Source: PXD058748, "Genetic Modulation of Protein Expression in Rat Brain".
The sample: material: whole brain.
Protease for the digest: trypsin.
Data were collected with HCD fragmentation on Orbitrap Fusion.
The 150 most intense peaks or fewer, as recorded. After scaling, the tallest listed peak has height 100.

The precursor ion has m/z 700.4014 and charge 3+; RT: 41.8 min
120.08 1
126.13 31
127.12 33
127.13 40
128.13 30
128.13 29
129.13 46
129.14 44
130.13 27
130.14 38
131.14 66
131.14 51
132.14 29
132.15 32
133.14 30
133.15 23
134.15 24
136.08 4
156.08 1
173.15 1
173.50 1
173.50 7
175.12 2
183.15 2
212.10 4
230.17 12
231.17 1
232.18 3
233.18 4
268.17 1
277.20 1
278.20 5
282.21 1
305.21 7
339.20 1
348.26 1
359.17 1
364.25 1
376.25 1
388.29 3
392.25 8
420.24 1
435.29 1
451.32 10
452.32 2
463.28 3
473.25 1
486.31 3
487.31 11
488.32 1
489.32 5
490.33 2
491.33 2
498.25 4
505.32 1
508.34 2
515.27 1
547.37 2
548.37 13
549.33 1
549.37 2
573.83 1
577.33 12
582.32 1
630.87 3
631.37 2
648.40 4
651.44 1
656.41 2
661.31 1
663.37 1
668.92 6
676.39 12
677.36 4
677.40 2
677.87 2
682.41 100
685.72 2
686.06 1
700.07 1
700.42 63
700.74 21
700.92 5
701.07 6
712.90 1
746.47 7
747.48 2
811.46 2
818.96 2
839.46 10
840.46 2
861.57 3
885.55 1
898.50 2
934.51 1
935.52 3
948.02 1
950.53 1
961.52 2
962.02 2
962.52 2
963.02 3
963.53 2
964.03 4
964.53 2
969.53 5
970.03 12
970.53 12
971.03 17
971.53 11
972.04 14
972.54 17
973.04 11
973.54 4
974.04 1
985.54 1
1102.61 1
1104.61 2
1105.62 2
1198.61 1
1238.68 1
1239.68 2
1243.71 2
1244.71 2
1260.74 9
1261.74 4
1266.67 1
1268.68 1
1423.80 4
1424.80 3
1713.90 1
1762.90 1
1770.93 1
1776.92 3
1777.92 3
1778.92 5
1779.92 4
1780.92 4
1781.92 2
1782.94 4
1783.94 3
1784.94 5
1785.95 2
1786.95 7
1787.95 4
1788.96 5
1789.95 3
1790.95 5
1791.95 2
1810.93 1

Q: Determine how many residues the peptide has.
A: 13 residues in total.

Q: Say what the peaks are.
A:
m/z 451.32: y1
m/z 548.37: y2
m/z 746.47: y4
m/z 1260.74: y8
m/z 630.87: y8(2+)
m/z 1423.80: y9
m/z 818.96: y11(2+)
m/z 392.25: b1
m/z 463.28: b2
m/z 577.33: b3
m/z 676.39: b4
m/z 839.46: b5
m/z 677.36: b9(2+)
m/z 885.55: y5-NH3
m/z 573.83: y7-NH3(2+)
m/z 1243.71: y8-NH3
m/z 364.25: a1
m/z 435.29: a2
m/z 549.33: a3
m/z 648.40: a4
m/z 811.46: a5
m/z 359.17: internal PNF
m/z 515.27: internal PNFR
m/z 120.08: immonium F
m/z 136.08: immonium Y
m/z 305.21: whole tag
m/z 126.13: reporter ion
m/z 127.12: reporter ion
m/z 127.13: reporter ion
m/z 128.13: reporter ion
m/z 128.13: reporter ion
m/z 129.13: reporter ion
m/z 129.14: reporter ion
m/z 130.13: reporter ion
m/z 130.14: reporter ion
m/z 131.14: reporter ion
m/z 131.14: reporter ion
m/z 132.14: reporter ion
m/z 132.15: reporter ion
m/z 133.14: reporter ion
m/z 133.15: reporter ion
m/z 134.15: reporter ion
m/z 452.32: y1 iso1
m/z 549.37: y2 iso1
m/z 631.37: y8(2+) iso1
m/z 677.40: b4 iso1
m/z 677.87: b9(2+) iso1
m/z 747.48: y4 iso1
m/z 840.46: b5 iso1
m/z 1244.71: y8-NH3 iso1
m/z 1261.74: y8 iso1
m/z 1424.80: y9 iso1

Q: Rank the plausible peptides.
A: (tmtpro)-SANVYPNFRPTPK(tmtpro), probability 99%

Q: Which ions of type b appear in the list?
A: b1, b2, b3, b4, b5 and b9.